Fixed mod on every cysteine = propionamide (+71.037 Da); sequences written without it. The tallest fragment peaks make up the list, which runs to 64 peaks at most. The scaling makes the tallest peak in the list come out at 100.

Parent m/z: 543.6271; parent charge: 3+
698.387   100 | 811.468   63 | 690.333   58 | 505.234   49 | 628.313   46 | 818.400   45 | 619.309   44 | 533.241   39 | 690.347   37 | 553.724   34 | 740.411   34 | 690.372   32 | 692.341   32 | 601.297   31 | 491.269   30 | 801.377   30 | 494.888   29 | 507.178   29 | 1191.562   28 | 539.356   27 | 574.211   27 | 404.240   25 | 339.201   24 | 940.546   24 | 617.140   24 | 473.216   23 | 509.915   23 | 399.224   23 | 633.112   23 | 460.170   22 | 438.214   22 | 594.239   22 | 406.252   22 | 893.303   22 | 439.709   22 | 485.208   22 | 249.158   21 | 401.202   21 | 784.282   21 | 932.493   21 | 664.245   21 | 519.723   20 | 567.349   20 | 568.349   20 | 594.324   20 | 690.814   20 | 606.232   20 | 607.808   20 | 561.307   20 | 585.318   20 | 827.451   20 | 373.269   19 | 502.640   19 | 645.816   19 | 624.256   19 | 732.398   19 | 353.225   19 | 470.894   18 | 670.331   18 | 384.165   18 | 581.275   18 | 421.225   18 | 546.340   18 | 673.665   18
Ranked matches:
* VKIPEMLQAEIDSR - 0.90
Mods: none; Chemical formula: C70H121N19O23S; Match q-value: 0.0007; Protein: Rho guanine nucleotide exchange factor 11 (ARHGEF11, O15085); Residues: 377-390; Organism: Homo sapiens; Neutral mass: 1627.859 Da
Fragment ions:
698.387   100 [b6] | 811.468   63 [b7] | 690.333   58 [?] | 505.234   49 [?] | 628.313   46 [?] | 818.400   45 [y7] | 619.309   44 [y5] | 533.241   39 [?] | 690.347   37 [y6] | 553.724   34 [?] | 740.411   34 [?] | 690.372   32 [?] | 692.341   32 [y12-H2O²⁺] | 601.297   31 [y5-H2O] | 491.269   30 [?] | 801.377   30 [y7-NH3] | 494.888   29 [?] | 507.178   29 [?] | 1191.562   28 [y10] | 539.356   27 [a5] | 574.211   27 [?] | 404.240   25 [?] | 339.201   24 [?] | 940.546   24 [?] | 617.140   24 [?] | 473.216   23 [?] | 509.915   23 [?] | 399.224   23 [?] | 633.112   23 [?] | 460.170   22 [?] | 438.214   22 [?] | 594.239   22 [?] | 406.252   22 [?] | 893.303   22 [?] | 439.709   22 [?] | 485.208   22 [?] | 249.158   21 [?] | 401.202   21 [?] | 784.282   21 [?] | 932.493   21 [?] | 664.245   21 [?] | 519.723   20 [?] | 567.349   20 [b5] | 568.349   20 [?] | 594.324   20 [?] | 690.814   20 [?] | 606.232   20 [?] | 607.808   20 [?] | 561.307   20 [b10-H2O²⁺] | 585.318   20 [?] | 827.451   20 [?] | 373.269   19 [?] | 502.640   19 [?] | 645.816   19 [?] | 624.256   19 [?] | 732.398   19 [?] | 353.225   19 [?] | 470.894   18 [?] | 670.331   18 [?] | 384.165   18 [?] | 581.275   18 [?] | 421.225   18 [?] | 546.340   18 [?] | 673.665   18 [?]

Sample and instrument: Source organism: Homo sapiens. Sample details: material: cerebral cortex; clinical group: Alzheimer disease; extract: sarkosyl-insoluble fraction. Protease used: trypsin. Note that the instrument was timsTOF Pro.